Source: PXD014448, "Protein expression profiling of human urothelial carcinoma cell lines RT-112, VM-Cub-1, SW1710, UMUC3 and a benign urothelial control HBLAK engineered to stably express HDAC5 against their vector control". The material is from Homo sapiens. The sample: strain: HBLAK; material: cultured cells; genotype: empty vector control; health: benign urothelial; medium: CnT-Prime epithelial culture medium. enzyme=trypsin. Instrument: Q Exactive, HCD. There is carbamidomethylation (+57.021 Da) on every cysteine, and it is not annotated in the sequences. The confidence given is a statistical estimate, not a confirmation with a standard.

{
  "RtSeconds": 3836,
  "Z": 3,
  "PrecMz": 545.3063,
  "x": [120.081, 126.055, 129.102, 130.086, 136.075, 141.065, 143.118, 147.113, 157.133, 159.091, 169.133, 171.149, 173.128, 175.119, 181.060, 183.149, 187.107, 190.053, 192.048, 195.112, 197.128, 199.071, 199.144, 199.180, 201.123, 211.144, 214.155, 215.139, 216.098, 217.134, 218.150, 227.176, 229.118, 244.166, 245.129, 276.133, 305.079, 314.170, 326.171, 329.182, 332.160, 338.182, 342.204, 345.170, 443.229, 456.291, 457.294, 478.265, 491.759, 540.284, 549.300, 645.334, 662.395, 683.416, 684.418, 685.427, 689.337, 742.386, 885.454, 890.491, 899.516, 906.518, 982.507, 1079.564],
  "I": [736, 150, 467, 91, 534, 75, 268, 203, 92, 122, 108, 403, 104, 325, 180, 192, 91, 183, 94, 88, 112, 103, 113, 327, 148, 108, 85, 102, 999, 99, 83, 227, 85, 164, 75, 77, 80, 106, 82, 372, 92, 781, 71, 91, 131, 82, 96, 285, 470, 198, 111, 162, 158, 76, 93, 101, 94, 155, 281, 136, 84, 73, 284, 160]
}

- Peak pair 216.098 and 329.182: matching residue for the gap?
  The gap comes to 113.084. The residue that fits is leucine or isoleucine (L/I), residue mass 113.084.

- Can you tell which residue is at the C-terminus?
  R = arginine.

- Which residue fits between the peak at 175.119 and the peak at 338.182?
  That is a gap of 163.063, so it matches tyrosine (Y) (residue mass 163.063).

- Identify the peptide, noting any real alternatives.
  SQLILPPPVHVDYR - 99%

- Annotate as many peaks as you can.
  136.08 = Imm-Y | 175.12 = y1 | 199.07 = b2-NH3 | 216.10 = b2 | 329.18 = b3 | 338.18 = y2 | 345.17 = y5++ | 443.23 = y7++ | 491.76 = y8++ | 540.28 = y9++ | 645.33 = internal PPVHVD | 689.34 = y5 | 885.45 = y7 | 982.51 = y8 | 1079.56 = y9

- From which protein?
  General transcription factor IIH subunit 3 (GTF2H3, Q13889), residues 239 to 252.

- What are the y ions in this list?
  y1, y2, y5, y7, y8 and y9.